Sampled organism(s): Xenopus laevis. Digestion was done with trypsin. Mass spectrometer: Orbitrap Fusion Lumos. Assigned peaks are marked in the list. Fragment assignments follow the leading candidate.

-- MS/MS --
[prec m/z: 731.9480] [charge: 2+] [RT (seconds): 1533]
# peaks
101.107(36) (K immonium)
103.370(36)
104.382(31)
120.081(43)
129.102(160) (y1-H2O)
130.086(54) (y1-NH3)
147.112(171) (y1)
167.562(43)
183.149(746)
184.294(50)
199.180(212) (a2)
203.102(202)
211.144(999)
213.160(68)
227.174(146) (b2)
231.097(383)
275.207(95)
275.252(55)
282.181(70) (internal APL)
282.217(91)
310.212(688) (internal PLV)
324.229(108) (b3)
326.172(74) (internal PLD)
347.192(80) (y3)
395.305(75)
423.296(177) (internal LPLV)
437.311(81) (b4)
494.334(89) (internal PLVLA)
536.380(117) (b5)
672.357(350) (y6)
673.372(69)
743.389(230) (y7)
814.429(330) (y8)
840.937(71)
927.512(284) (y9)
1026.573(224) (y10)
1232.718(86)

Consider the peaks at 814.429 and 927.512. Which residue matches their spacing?
For a gap of 113.083, the match is leucine or isoleucine (L/I), with residue mass 113.084.

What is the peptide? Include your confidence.
  LLPLVLAAPLDAEK, 0.99

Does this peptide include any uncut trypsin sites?
Zero.

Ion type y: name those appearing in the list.
y1, y3, y6, y7, y8, y9 and y10.

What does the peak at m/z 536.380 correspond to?
The peak at m/z 536.380 is the ion b5, which here means the first 5 residues (LLPLV), charge 1+.